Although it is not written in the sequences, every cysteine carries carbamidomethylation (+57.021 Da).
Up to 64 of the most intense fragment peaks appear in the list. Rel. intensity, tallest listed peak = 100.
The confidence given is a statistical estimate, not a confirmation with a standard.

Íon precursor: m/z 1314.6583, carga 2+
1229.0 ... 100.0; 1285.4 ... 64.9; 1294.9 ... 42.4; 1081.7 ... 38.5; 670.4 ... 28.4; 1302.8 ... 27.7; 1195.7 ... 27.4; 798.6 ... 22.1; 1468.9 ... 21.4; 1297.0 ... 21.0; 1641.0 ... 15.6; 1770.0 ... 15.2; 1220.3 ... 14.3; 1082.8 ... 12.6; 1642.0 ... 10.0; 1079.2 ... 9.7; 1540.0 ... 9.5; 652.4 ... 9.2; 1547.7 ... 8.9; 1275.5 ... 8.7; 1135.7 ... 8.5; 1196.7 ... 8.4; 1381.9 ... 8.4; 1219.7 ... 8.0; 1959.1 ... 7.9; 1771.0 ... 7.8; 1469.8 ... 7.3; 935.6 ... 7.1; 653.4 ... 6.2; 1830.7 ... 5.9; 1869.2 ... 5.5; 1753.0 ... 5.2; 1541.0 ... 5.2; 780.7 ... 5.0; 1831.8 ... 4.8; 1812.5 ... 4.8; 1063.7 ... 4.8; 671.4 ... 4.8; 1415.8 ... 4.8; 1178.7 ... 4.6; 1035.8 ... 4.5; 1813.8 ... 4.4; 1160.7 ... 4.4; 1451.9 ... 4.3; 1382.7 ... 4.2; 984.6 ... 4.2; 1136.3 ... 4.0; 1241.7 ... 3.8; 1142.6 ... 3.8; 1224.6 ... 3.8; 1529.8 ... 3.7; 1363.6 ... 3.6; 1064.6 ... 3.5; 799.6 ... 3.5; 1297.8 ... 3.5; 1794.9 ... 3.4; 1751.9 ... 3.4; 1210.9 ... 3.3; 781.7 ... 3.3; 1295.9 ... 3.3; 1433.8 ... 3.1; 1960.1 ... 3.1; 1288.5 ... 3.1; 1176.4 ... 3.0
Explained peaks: y6 670.4 | y7 +K 798.6 | y9 +SV 984.6 | y10 +P 1081.7 | y11 +N 1195.7 | y12 +V 1294.9 | y13 +S 1381.9 | y14 +S 1468.9 | y15 +A 1540.0 | y16 +T 1641.0 | y17 +E 1770.0 | y18 +V 1869.2 | y20 2+ +SN 1035.8 | y21 2+ +S 1079.2 | y22 2+ +I 1135.7 | y24 2+ +GE 1229.0 | b12 1160.7 | b15 +SSV 1433.8 | b16 +N 1547.7 | b20 1959.1 | b25 2+ 1241.7 | y6-H2O 652.4 | y10-H2O 1063.7 | y11-NH3 1178.7 | y14-NH3 1451.9 | y17-H2O 1751.9 | y17-NH3 1753.0 | b12-H2O 1142.6 | b15-H2O 1415.8 | b16-H2O 1529.8 | b19-NH3 1813.8 | y6 13C 671.4 | y7 13C 799.6 | y10 13C 1082.8 | y11 13C 1196.7 | y12 13C 1295.9 | y14 13C 1469.8 | y15 13C 1541.0 | y16 13C 1642.0 | y17 13C 1771.0 | b20 13C 1960.1
Sequence: GDGEISSNVETASSVNPSVKPQNAIK (0.99)
Mods: none; Elemental formula: C109H182N32O43; Calculated monoisotopic mass: 2627.3039 Da; Mass error: -0.7 ppm; Backbone bonds with an ion: 17 of 25; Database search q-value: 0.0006; Protein match: ADP-ribosylation factor guanine nucleotide-exchange factor SEC7 (SEC7, P11075)

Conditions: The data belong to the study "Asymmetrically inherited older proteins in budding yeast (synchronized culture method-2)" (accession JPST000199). Species: Saccharomyces cerevisiae. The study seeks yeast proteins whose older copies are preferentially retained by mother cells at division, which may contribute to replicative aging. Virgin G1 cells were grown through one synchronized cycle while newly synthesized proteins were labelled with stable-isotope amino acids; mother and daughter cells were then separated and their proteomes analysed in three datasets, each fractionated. Recorded for this sample: run type: fraction series; material: mother cells; time: one synchronized cell cycle from virgin G1 cells; fraction: 5. Proteins were cut into peptides with trypsin. MS/MS acquired on LTQ Orbitrap. The fragment scans are low resolution (about ±0.5 m/z).